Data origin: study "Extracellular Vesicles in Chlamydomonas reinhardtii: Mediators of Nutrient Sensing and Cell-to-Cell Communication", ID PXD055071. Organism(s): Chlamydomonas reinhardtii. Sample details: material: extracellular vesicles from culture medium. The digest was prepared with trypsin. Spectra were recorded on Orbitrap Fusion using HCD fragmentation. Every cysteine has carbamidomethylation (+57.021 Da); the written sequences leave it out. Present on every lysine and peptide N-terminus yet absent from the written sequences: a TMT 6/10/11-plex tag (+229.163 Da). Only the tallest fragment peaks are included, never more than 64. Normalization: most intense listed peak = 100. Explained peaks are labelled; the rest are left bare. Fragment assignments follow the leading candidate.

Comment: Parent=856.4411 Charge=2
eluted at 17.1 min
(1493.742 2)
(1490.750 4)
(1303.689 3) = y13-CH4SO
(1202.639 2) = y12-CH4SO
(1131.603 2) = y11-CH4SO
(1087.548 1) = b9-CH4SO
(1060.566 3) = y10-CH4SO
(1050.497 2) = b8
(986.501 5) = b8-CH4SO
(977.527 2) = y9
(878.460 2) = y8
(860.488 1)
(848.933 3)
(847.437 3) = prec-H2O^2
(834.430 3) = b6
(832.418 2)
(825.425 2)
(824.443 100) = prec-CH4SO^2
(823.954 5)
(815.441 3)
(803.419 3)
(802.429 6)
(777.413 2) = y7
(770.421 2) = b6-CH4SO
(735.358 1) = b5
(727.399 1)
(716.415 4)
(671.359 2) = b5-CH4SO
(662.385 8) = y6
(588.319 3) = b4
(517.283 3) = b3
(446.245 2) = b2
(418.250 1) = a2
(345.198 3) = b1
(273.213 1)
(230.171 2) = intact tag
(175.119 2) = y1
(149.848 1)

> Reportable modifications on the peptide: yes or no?
Yes. Reportable: oxidation on M5.

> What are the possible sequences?
DTAAM(+15.99)VTDTIATTR
Estimated probability: 99%

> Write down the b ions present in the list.
b1, b2, b3, b4, b5, b6 and b8.

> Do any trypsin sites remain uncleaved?
The peptide contains none.

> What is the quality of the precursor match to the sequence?
The calculated m/z comes out at 856.4403, for an error of +0.9 ppm.

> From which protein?
Peptidase M20 dimerisation domain-containing protein (CHLRE_12g508500v5, A8IKB4), residues 346 to 359.